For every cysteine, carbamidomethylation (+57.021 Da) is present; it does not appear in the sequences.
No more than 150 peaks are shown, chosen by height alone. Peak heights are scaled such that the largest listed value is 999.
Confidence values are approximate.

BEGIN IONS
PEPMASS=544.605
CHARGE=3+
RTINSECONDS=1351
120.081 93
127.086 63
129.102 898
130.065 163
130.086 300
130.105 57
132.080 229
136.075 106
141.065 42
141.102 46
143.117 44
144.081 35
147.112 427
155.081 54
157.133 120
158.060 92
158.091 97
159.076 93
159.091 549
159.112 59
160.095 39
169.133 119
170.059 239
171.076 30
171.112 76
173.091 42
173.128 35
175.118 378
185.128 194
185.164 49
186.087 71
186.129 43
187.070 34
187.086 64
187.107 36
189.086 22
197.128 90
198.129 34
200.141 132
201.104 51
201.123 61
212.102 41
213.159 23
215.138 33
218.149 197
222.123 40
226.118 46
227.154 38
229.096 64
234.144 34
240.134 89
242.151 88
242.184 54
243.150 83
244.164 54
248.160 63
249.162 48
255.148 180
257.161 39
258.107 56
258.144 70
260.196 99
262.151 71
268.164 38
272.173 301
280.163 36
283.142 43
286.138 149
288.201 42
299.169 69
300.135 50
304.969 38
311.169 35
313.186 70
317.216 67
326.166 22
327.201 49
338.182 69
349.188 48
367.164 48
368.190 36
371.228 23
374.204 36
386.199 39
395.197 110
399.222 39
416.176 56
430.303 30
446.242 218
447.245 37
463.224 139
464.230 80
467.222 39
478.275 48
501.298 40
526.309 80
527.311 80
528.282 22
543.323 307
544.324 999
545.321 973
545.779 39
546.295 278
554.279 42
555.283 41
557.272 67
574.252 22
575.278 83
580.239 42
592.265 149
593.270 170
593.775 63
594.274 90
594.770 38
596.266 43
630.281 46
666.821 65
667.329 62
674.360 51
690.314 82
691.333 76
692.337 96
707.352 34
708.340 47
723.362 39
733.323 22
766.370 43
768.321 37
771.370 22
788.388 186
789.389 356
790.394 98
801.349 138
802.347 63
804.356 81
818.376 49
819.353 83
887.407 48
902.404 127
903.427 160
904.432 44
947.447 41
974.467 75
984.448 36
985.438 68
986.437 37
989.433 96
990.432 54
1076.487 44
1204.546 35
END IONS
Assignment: WLKQEKEDEPMAK
Match probability: 99%
Organism: Mus musculus
Stretches of unproven order: none
Fragment annotation: 147.112 y(1), 218.149 y(2), 349.188 y(3), 446.242 y(4), 575.278 y(5), 690.314 y(6), 819.353 y(7), 947.447 y(8), 1076.487 y(9), 1204.546 y(10), 666.821 y(11)++, 723.362 y(12)++, 129.102 y(1)-H2O, 130.086 y(1)-NH3, 201.123 y(2)-NH3, 557.272 y(5)-H2O, 801.349 y(7)-H2O, 272.173 a(2), 300.135 int. PMA, 368.190 int. KQE-H2O, 386.199 int. KQE, 159.091 Imm-W, 130.105 y(1)-H2O 13C, 160.095 Imm-W 13C, 447.245 y(4) 13C, 802.347 y(7)-H2O 13C

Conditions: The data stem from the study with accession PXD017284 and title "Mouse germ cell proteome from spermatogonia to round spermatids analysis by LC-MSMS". Taxon: Mus musculus. Proteomic profiling of mouse male germ cells isolated at nine sub-stages of spermatogenesis, from spermatogonia through meiosis to round spermatids. Each sample's peptides were split into five high-pH fractions and each fraction was analysed three times. Recorded for this sample: material: male germ cells; fraction: fraction 1. Digest: trypsin. Spectra were recorded on Q Exactive HF using HCD fragmentation.